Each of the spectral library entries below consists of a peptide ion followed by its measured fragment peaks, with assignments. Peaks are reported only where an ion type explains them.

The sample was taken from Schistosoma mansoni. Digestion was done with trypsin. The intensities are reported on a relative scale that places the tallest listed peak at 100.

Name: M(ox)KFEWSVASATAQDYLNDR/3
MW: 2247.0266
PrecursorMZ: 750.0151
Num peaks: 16
175.119 98 y_1
212.103 13 b_3++
290.145 13 y_2
404.188 20 y_3
423.202 16 b_3
517.274 23 y_4
680.336 100 y_5
795.359 64 y_6
807.348 21 b_6-H2O
825.361 38 b_6
905.417 21 y_7-H2O
906.394 36 y_7-NH3
923.417 65 y_7
994.457 57 y_8
1095.510 59 y_9
1253.576 22 y_11
Confidence in the match: 0.99

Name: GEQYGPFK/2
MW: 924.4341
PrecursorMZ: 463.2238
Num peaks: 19
70.066 100 Imm-P
84.045 57 Imm-E-H2O
84.081 49 Imm-K-NH3
101.071 78 Imm-Q
102.055 39 Imm-E
120.081 39 Imm-F
129.102 58 y_1-H2O
130.086 38 y_1-NH3
136.076 37 Imm-Y
147.112 56 y_1
159.076 88 a_2
187.071 41 b_2
294.181 19 y_2
302.149 8 internal GPF
373.223 6 y_3-H2O
391.234 31 y_3
448.254 71 y_4
611.317 26 y_5
722.351 23 y_6-NH3
Confidence in the match: 0.99